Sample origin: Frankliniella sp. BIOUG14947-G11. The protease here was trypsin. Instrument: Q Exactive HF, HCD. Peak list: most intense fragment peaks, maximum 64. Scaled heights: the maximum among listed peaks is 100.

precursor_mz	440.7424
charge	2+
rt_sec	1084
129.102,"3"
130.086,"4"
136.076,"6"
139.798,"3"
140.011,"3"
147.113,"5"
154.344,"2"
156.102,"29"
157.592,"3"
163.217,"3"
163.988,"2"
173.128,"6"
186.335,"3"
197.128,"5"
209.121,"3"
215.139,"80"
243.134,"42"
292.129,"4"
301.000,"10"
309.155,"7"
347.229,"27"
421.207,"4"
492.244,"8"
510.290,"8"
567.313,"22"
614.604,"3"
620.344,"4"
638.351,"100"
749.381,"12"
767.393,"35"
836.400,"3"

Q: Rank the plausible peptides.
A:
* LEAGYK[Lactyl]K, 90%

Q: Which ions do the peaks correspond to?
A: 147.113 -> y1 | 347.229 -> y2 | 510.290 -> y3 | 567.313 -> y4 | 638.351 -> y5 | 767.393 -> y6 | 243.134 -> b2 | 129.102 -> y1-18 | 130.086 -> y1-17 | 749.381 -> y6-18 | 215.139 -> a2 | 292.129 -> int AGY | 421.207 -> int GYK[Lactyl] | 492.244 -> int AGYK[Lactyl] | 136.076 -> Imm-Y

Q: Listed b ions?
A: b2.

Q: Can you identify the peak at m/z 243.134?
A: The ion b2 gives the peak at m/z 243.134; it corresponds to the first 2 residues (LE), charge 1+.